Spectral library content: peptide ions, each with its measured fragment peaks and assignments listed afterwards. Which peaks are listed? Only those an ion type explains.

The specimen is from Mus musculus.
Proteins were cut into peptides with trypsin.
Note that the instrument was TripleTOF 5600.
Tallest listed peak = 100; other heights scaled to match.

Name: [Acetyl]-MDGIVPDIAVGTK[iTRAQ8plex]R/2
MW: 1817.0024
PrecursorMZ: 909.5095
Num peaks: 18
174.060 13 b1
175.118 11 y1
289.083 13 b2
346.107 73 b3
431.194 14 a4
459.188 22 b4
524.838 6 y7^2+
558.265 5 b5
708.457 5 y3
765.475 19 y4
864.567 9 y5
935.581 11 y6
1048.695 7 y7
1145.684 4 y8-H2O
1163.722 8 y8
1243.729 7 y9-NH3
1260.743 100 y9
1359.829 11 y10
Reliability: almost certain, 99%

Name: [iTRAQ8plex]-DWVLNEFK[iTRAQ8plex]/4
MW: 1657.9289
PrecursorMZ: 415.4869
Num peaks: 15
102.055 5 imm(E)
159.091 30 imm(W)
305.210 19 cleaved tag
420.237 100 b1
451.315 48 y1
578.320 24 a2
598.387 13 y2
606.314 47 b2
677.399 3 a3
705.390 22 b3
709.423 2 y3-H2O
727.428 3 y3
818.462 4 b4
841.475 3 y4
932.502 3 b5
Reliability: almost certain, 99%

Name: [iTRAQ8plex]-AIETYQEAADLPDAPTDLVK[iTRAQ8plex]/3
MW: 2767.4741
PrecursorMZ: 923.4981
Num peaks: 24
136.076 56 imm(Y)
258.110 47 internal AAD
376.244 79 b1
427.219 25 internal PTDL
451.312 100 y1
489.332 46 b2
550.386 78 y2
618.387 23 b3
663.464 36 y3
701.424 38 b4-H2O
719.422 57 b4
778.505 23 y4
864.463 32 b5-H2O
879.552 19 y5
882.496 27 b5
959.564 18 y6-NH3
976.605 63 y6
1010.545 47 b6
1139.583 72 b7
1210.627 45 b8
1242.699 18 y9-NH3
1259.722 50 y9
1281.676 18 b9
1396.690 32 b10
Reliability: almost certain, 99%

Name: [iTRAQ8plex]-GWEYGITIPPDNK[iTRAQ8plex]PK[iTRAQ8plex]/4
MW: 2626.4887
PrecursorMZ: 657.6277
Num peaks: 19
136.077 46 imm(Y)
305.210 12 cleaved tag
362.227 34 b1
451.324 23 y1
520.327 24 a2
547.863 14 y4^2+
548.308 28 b2
548.367 54 y2
677.354 85 b3
840.419 32 b4
876.500 28 precursor^3+
879.421 12 b5-H2O
897.432 72 b5
1010.528 21 b6
1093.550 37 b7-H2O
1111.567 21 b7
1209.750 14 y5
1306.770 21 y6
1403.838 100 y7
Reliability: almost certain, 99%

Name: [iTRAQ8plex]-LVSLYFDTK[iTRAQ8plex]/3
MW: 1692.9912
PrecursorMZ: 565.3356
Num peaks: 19
136.074 80 imm(Y)
305.209 34 cleaved tag
390.296 10 a1
418.293 100 b1
451.313 73 y1
489.369 8 a2
517.362 28 b2
552.364 38 y2
576.399 6 a3
586.380 56 b3-H2O
604.395 64 b3
649.372 8 y3-H2O
667.385 27 y3
699.481 17 b4-H2O
717.484 39 b4
796.464 11 y4-H2O
814.474 9 y4
852.545 6 a5
880.529 9 b5
Reliability: almost certain, 99%

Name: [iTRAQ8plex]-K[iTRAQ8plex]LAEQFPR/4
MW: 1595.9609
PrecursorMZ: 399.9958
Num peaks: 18
158.094 15 y1-NH3
175.118 55 y1
255.144 41 y2-NH3
272.173 45 y2
305.211 36 cleaved tag
402.209 4 y3-NH3
419.242 35 y3
461.315 22 b3^2+
530.272 25 y4-NH3
547.300 37 y4
658.328 16 y5-H2O
676.337 35 y5
730.344 5 y6-NH3
737.506 100 b1
747.379 23 y6
850.592 25 b2
860.443 5 y7
1050.668 7 b4
Reliability: almost certain, 99%